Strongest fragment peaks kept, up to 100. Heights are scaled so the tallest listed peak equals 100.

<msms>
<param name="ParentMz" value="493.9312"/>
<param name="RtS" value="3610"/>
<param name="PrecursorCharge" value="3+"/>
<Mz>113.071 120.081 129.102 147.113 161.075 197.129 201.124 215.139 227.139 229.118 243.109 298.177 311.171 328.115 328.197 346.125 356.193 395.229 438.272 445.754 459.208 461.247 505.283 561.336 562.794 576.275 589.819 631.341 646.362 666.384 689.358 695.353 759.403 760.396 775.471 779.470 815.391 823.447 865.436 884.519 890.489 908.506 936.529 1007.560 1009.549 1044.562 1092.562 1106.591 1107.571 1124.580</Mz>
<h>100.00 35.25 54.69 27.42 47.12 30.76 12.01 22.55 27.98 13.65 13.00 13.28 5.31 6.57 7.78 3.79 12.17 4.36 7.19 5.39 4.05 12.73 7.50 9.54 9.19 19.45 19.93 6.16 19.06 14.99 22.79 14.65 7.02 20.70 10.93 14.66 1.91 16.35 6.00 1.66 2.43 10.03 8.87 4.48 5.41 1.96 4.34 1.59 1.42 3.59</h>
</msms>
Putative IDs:
* GMLGNAIKWNFTK (confidence 0.99)
Elemental formula: C68H106N18O17S | Precursor mass error: +0.9 ppm | Intensity explained: 38% | Bond coverage: 8 of 12 | Source protein: Phospholipid hydroperoxide glutathione peroxidase GPX4 (Gpx4, O70325) | Protein positions: 155-167 | Species: Mus musculus | Neutral mass: 1478.772 Da | Order not fixed by the main ion series: G1-M2, G4-N5, W9-N10, F11-T12
Fragment annotation:
m/z 129.10: y1-H2O
m/z 161.08: a2
m/z 120.08: Imm-F
m/z 147.11: y1
m/z 589.82: y10(2+)
m/z 646.36: y11(2+)
m/z 823.45: y6
m/z 695.35: y5
m/z 243.11: GNA internal
m/z 356.19: LGNA internal
m/z 936.53: y7
m/z 1007.56: y8
m/z 395.23: y3

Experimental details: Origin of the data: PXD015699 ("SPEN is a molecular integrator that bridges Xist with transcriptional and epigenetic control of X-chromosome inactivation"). Origin (species): Mus musculus. Sample conditions: material: nuclear extract; extract: GFP-trap immunoprecipitate. The digest was prepared with trypsin. Fragmentation by HCD; spectra measured on Q Exactive HF-X.